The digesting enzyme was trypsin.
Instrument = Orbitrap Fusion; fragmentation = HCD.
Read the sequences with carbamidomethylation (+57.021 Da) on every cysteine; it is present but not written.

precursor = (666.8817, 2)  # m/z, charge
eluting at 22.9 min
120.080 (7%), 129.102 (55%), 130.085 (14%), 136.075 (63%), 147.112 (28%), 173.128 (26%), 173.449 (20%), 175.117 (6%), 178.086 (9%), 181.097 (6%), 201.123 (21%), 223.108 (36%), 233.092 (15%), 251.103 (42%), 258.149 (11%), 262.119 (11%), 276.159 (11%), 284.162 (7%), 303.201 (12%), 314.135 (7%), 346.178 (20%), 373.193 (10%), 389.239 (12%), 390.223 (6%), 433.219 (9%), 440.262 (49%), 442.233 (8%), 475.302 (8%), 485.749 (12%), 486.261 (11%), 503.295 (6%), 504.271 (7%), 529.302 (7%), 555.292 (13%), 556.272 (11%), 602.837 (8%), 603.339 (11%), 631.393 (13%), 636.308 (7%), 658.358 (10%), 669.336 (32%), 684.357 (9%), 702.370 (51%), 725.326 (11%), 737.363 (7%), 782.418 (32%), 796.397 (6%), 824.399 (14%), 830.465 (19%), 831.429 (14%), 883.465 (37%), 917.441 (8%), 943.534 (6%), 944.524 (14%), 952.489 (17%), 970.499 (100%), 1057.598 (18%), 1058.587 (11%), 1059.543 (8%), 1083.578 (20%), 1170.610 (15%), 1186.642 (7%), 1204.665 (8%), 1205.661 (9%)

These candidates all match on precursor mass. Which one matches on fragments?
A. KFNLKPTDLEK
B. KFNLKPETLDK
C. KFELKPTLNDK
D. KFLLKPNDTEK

A. The b and y ion matches total 15 for A, 11 for B, 6 for C and 8 for D.

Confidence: 99%
Fragment annotation: y1-H2O 129.102; y6 702.370; y1 147.112; y7 830.465; b9 1057.598; b8 944.524; y1-NH3 130.085; b5 631.393; y3 389.239; y2-H2O 258.149; b4-NH3 486.261; y10²⁺ M+1 603.339; y2 276.159; b3-NH3 373.193; parent-NH3²⁺ 658.358; y6-H2O 684.357; y10 M+1 1205.661; y10 1204.665; KPTD internal 442.233; y10²⁺ 602.837; a4 475.302; y4 504.271; immonium F 120.080; PTD internal 314.135; b9²⁺ 529.302; b10 1186.642; y8 943.534; b4 503.295